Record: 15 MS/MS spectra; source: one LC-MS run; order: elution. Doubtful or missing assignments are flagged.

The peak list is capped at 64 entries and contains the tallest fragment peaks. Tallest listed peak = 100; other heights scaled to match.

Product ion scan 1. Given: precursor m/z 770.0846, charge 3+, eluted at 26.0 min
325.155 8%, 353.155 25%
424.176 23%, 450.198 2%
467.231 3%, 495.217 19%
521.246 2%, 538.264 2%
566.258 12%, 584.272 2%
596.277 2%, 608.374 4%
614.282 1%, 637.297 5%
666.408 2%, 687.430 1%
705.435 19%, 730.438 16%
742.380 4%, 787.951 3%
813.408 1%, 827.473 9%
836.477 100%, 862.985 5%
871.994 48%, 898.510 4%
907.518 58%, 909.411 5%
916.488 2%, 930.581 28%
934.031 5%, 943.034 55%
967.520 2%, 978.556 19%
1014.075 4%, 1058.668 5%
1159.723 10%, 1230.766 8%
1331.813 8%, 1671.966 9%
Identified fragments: y17++ (836.477), y19++ (907.518), y20++ (943.034), y18++ (871.994), y9 (930.581), b5 (424.176), y7 (705.435), b6 (495.217), y21++ (978.556), y15++ (730.438), b7 (566.258), y11 (1159.723), y17 (1671.966), y17-H2O++ (827.473), y13 (1331.813), y12 (1230.766), y10 (1058.668), y20-H2O++ (934.031), b8 (637.297), y18-H2O++ (862.985), y22++ (1014.075), y6 (608.374), y19-H2O++ (898.510), y16++ (787.951), y13++ (666.408), a7 (538.264)
Rank 1: D(-h2o)SPAAAAAPDGATATKPKPPPIGPK, 0.65; else DS(-h2o)PAAAAAPDGATATKPKPPPIGPK, 0.20
The fragments leave the site open.

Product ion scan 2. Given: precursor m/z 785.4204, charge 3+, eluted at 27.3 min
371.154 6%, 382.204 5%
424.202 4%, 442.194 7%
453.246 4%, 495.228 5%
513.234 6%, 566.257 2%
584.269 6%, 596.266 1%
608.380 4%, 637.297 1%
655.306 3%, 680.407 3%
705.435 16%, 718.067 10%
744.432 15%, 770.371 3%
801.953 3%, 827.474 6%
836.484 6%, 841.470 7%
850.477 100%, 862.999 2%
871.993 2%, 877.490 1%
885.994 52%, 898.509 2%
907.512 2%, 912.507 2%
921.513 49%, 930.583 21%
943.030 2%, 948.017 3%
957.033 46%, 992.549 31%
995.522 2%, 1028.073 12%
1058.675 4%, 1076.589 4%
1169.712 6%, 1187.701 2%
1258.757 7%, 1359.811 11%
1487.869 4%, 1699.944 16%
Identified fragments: y17++ (850.477), y18++ (885.994), y19++ (921.513), y20++ (957.033), y21++ (992.549), y9 (930.583), y7 (705.435), y17 (1699.944), y15++ (744.432), y22++ (1028.073), y13 (1359.811), y23+++ (718.067), y17-H2O++ (841.470), y12 (1258.757), b5 (442.194), b6 (513.234), b7 (584.269), b4 (371.154), y11-H2O (1169.712), b6-H2O (495.228), y10 (1058.675), y23++ (1076.589), int(PAAAAA) (453.246), y15 (1487.869), y6 (608.380), b8 (655.306), y16++ (801.953), y13++ (680.407), y20-H2O++ (948.017), y19-H2O++ (912.507), b7-H2O (566.257), y18-NH3++ (877.490), b8-H2O (637.297)
Rank 1: DSPAAAAAPDGATAT(fo)KPKPPPIGPK, 0.85

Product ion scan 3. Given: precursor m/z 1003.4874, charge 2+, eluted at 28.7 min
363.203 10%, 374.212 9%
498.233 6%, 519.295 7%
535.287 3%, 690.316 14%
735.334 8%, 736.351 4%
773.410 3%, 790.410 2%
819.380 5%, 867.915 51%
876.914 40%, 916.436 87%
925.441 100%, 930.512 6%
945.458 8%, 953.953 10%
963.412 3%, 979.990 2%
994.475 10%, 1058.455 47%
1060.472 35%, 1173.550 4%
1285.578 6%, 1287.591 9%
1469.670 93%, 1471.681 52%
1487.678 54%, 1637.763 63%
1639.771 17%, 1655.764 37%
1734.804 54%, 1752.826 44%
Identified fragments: y19++ (925.441), y19-H2O++ (916.436), y18-H2O (1734.804), y15 (1471.681), y18-H2O++ (867.915), y18 (1752.826), y18++ (876.914), y10 (1060.472), y17 (1639.771), y6 (690.316), y20++ (953.953), precursor-H2O++ (994.475), y3 (374.212), y13 (1287.591), y11 (1173.550), y15++ (736.351), b6 (535.287), y9 (963.412)
Rank 1: VGPP(ox)PAPSGGLPGTDNSDQAR, 0.40; else VGPPP(ox)APSGGLPGTDNSDQAR, 0.20; else VGPPPAP(ox)SGGLPGTDNSDQAR, 0.10
The fragments leave the site open.

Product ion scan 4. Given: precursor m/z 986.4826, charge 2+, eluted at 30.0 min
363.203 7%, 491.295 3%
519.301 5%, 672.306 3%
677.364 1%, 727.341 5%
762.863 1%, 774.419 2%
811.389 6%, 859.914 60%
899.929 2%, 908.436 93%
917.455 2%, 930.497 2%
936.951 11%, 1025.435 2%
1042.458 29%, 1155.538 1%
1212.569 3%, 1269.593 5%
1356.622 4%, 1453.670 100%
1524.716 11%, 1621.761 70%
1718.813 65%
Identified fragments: y15 (1453.670), y19++ (908.436), y17 (1621.761), y18 (1718.813), y18++ (859.914), y10 (1042.458), y16 (1524.716), y20++ (936.951), int(PPPA) (363.203), y17++ (811.389), y13 (1269.593), b6 (519.301), y15++ (727.341), y14 (1356.622), y12 (1212.569), y6 (672.306), b11 (930.497), y19-NH3++ (899.929), y10-NH3 (1025.435), y11 (1155.538), y16++ (762.863)
Rank 1: VGPPPAPSGGLPGTDNSD(-h2o)QAR, 0.55; else VGPPPAPSGGLPGTDNS(-h2o)DQAR, 0.20; else VGPPPAPSGGLPGTD(-h2o)NSDQAR, 0.10
The fragments leave the site open.

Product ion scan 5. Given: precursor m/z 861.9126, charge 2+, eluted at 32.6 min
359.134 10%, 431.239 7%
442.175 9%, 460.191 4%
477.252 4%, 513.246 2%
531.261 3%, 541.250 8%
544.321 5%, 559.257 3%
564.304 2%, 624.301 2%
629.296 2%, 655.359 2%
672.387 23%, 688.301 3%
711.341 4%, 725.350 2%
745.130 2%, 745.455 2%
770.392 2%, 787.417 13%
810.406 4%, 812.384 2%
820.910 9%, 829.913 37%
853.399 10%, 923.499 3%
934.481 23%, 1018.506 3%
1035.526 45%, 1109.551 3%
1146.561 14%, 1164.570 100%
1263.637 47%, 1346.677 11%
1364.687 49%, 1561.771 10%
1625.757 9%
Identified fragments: y9 (1164.570), y11 (1364.687), y10 (1263.637), y8 (1035.526), y7 (934.481), y5 (672.387), y9-H2O (1146.561), y6 (787.417), y11-H2O (1346.677), b4 (359.134), precursor-NH3++ (853.399), b5-H2O (442.175), b6-H2O (541.250), y3 (431.239), y4 (544.321), b5 (460.191), y8-NH3 (1018.506), b7 (688.301), b6 (559.257), a6 (531.261), y5-NH3 (655.359), y6-NH3 (770.392)
Rank 1: P(ox)GGMTVETFDQLQQR, 0.50; else PGGM(ox)TVETFDQLQQR, 0.50
The fragments leave the site open.

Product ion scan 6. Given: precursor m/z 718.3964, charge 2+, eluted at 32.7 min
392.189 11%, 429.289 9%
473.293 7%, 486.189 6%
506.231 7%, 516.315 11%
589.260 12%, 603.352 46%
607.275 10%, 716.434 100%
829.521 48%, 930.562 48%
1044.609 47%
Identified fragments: y6 (716.434), y8 (930.562), y7 (829.521), y9 (1044.609), y5 (603.352), b5-H2O (589.260), y4 (516.315), b3 (392.189), b5 (607.275), y3 (429.289), b4 (506.231)
Rank 1: YDLNTIISSK(cam)PK, 0.65; else YDLNTIISSKPK(cam), 0.05
The fragments leave the site open.

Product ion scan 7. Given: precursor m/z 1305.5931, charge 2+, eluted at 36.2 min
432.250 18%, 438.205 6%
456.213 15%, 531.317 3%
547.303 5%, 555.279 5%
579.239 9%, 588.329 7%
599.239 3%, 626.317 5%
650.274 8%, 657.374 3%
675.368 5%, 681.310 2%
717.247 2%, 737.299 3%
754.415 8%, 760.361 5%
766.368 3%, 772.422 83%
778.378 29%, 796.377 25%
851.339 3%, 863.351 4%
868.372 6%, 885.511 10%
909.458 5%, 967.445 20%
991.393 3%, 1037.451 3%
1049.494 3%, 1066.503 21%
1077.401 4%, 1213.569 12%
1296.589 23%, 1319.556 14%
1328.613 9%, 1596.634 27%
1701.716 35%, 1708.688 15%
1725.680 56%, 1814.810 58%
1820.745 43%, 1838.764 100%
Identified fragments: b16 (1838.764), y8 (772.422), b15 (1725.680), b16-H2O (1820.745), b14 (1596.634), precursor-H2O++ (1296.589), b10 (1066.503), b9 (967.445), y4 (432.250), int(PSGVD) (456.213), b11 (1213.569), y9 (885.511), b12 (1328.613), y8-H2O (754.415), y6 (588.329), b8 (868.372), int(PHNVV) (547.303), y7 (675.368), int(PSGVDV) (555.279), b15++ (863.351), b10-NH3 (1049.494), b8-NH3 (851.339), b7-NH3 (737.299), y5 (531.317)
Rank 1: NNAGYPHNVVFDEDEIPSGVDVAK with an aluminium ion in place of three protons (+23.958 Da); the site is not settled, 0.90

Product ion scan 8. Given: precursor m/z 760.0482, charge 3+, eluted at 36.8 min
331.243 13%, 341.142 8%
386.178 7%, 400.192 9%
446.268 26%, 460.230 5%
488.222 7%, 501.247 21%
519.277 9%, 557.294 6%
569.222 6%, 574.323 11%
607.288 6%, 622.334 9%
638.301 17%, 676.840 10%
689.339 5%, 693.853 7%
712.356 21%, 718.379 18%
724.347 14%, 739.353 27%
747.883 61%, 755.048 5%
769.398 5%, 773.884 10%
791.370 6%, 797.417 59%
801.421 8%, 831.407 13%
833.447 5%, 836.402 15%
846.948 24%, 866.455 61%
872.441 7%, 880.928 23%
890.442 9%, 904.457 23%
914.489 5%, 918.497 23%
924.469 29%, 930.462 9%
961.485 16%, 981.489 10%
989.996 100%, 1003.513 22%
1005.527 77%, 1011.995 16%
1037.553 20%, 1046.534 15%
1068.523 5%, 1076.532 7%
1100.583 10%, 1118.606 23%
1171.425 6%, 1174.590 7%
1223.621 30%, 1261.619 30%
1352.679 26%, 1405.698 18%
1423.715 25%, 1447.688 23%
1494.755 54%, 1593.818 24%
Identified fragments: y18++ (989.996), y13++ (747.883), y14++ (797.417), y13 (1494.755), y10 (1223.621), y8 (924.469), y7 (739.353), y11 (1352.679), y12 (1423.715), y14 (1593.818), y15++ (846.948), y16++ (904.457), b16-NH3++ (880.928), y5 (501.247), y12++ (712.356), y9 (1037.553), y12-H2O (1405.698), y6 (638.301), y17++ (961.485), y19++ (1046.534), y11++ (676.840), y18-NH3++ (981.489), y9++ (519.277), b6-NH3 (569.222)
Rank 1: DALGNDVVAAEWLK(cam)THGPGDR, 0.75

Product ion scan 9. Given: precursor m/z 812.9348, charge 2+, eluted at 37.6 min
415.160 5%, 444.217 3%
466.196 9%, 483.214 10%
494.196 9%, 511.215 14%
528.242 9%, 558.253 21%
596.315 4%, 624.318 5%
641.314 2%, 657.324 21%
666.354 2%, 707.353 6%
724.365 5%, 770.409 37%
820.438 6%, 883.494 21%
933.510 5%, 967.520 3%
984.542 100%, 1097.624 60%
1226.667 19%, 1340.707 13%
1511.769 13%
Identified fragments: y9 (984.542), y10 (1097.624), y7 (770.409), y5 (558.253), y6 (657.324), y8 (883.494), y11 (1226.667), b5-NH3 (511.215), y12 (1340.707), y14 (1511.769), b5 (528.242), int(GNNE) (415.160), b7-H2O (724.365), y4 (444.217), y9-NH3 (967.520)
Rank 1: IGNNEITILVND(-h2o)AEK, 0.65; else IGNNEITILVNDAE(-h2o)K, 0.20
The fragments leave the site open.

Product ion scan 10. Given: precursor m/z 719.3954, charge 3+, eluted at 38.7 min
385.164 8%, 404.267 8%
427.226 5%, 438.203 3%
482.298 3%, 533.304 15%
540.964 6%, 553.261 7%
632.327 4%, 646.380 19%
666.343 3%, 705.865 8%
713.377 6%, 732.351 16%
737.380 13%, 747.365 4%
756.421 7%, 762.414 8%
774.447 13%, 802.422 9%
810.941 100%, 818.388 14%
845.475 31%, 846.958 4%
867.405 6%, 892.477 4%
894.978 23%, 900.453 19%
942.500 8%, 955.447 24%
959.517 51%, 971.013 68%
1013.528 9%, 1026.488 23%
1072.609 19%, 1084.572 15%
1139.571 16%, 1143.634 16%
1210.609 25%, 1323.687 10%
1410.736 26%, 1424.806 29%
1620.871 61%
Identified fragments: y8 (959.517), y7 (845.475), y13 (1424.806), y5 (646.380), y9 (1072.609), b9 (900.453), b7 (732.351), y10 (1143.634), b11 (1084.572), y6 (774.447), b10 (1013.528), y8-NH3 (942.500), y6-H2O (756.421), int(PESAPA) (553.261), precursor-H2O+++ (713.377), b4-H2O (427.226)
Rank 1: LYAPESAPALALNAQIEK(fo)TK, 0.40

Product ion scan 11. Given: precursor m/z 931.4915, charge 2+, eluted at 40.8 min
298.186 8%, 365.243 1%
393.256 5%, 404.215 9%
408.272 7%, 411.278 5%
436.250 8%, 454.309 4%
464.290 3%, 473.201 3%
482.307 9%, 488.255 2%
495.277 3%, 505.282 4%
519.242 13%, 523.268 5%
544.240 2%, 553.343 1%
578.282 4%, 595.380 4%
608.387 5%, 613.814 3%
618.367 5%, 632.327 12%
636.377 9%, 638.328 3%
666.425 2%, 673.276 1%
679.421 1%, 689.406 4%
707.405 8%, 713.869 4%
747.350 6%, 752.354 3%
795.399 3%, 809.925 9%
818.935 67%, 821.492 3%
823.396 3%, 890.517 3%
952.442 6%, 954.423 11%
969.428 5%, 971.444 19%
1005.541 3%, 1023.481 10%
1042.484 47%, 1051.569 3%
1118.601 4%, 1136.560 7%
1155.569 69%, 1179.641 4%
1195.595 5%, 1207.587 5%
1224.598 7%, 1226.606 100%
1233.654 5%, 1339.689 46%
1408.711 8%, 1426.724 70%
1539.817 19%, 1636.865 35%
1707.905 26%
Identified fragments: y12 (1226.606), y14 (1426.724), y11 (1155.569), y16++ (818.935), y10 (1042.484), y13 (1339.689), y16 (1636.865), y17 (1707.905), y15 (1539.817), y9 (971.444), y5 (519.242), y6 (632.327), y9-NH3 (954.423), y4 (404.215), y16-H2O++ (809.925), b7 (636.377), b8 (707.405), b5 (436.250), y14-H2O (1408.711), y7 (747.350), b7-H2O (618.367), b8-H2O (689.406), b6-H2O (505.282), int(PLSLAL) (595.380), y11++ (578.282), y14++ (713.869), y12++ (613.814), a8 (679.421)
Rank 1: GPAPLSLALAH(ox)ADIDEAGK, 0.75

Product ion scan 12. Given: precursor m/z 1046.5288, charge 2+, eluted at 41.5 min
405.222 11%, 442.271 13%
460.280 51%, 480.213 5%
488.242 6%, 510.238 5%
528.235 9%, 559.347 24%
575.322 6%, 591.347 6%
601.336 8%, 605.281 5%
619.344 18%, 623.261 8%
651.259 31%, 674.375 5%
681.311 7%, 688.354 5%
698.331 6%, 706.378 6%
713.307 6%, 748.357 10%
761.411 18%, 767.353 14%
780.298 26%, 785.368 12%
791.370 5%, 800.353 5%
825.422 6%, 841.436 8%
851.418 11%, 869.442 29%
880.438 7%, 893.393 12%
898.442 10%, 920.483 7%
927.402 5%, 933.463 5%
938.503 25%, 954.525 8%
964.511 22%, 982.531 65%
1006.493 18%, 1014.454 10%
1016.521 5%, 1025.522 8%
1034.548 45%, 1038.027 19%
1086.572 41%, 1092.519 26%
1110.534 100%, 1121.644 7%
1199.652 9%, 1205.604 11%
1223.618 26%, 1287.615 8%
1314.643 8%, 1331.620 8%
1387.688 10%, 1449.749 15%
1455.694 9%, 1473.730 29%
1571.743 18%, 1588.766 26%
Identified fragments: y10 (1110.534), b8 (982.531), y4 (460.280), int(PDLSD(al)V) (651.259), b7 (869.442), y13 (1473.730), y11 (1223.618), y10-H2O (1092.519), y5 (559.347), b8-H2O (964.511), precursor-NH3++ (1038.027), b5 (619.344), b13++ (767.353), y4-H2O (442.271), y7 (785.368), b7-H2O (851.418), y11-H2O (1205.604), y8 (898.442), y13-H2O (1455.694), b5-H2O (601.336), y8-H2O (880.438), y6-NH3 (681.311), b6 (706.378), b4-H2O (488.242), y6 (698.331), b6-H2O (688.354)
Rank 1: KFETLSYLPDLSDVELAK and an aluminium ion in place of three protons (+23.958 Da), position not fixed by the fragments, 0.90

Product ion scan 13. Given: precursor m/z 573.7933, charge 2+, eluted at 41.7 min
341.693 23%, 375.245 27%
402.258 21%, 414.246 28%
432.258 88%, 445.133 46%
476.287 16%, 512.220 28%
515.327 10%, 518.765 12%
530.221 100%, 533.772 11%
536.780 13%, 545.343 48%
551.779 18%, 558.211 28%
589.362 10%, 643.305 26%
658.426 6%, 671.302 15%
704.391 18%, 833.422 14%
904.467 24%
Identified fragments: a5 (530.221), b4 (445.133), b5 (558.211), a6 (643.305), y4 (476.287), b6 (671.302)
Rank 1: SFADIITSIR plus an aluminium ion in place of three protons (+23.958 Da), site not determined, 0.40

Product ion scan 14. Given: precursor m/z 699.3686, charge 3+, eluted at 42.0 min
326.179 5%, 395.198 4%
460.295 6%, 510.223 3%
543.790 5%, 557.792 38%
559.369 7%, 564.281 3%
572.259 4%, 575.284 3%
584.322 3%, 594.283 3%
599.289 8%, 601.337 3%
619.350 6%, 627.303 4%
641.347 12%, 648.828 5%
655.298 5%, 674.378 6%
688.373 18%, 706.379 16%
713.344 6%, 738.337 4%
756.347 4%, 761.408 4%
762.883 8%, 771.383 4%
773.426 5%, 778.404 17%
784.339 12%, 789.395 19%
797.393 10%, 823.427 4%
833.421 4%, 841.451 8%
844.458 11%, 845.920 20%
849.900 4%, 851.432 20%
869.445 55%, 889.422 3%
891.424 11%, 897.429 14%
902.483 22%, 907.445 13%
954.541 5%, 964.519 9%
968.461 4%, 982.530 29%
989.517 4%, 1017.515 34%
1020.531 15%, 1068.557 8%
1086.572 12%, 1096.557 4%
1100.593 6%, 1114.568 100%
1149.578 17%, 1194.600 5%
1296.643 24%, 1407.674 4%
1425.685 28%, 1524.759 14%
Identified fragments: y10 (1114.568), b7 (869.445), y10++ (557.792), y9 (1017.515), b8 (982.530), y8 (902.483), b7-H2O (851.432), y7 (789.395), b6-H2O (688.373), b6 (706.379), b8-H2O (964.519), a7 (841.451), b5 (619.350), y6 (674.378), b10 (1194.600), int(PDLS(fo)DV) (655.298), y10-H2O (1096.557), y7++ (395.198), y7-H2O (771.383), b5-H2O (601.337)
Rank 1: KFETLSYLPDLS(fo)DVELAK, 0.40

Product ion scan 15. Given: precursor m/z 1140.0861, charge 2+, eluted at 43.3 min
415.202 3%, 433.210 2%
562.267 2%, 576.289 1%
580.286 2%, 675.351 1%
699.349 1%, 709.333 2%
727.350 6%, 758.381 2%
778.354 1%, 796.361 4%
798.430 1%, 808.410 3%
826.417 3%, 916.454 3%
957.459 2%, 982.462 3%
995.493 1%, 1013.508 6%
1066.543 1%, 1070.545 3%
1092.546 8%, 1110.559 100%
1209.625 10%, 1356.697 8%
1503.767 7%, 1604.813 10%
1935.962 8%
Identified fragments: y14 (1110.559), y15 (1209.625), y18 (1604.813), y16 (1356.697), y21 (1935.962), y14-H2O (1092.546), y17 (1503.767), y13 (1013.508), int(PYATFF) (727.350), y12 (916.454), b9 (1070.545), int(PYAT) (433.210), y10 (758.381), b6 (675.351), y13-H2O (995.493)
Rank 1: MLVPYATFFVPPGTGGGGGGTPAK, 0.90

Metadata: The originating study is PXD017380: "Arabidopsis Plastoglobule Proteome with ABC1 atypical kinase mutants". Sample organism: Arabidopsis thaliana. Experimental condition: strain: Col-0; time: 2.5 weeks growth; medium: soil, 16 hour photoperiod. Digestion: trypsin. MS instrument: Q Exactive.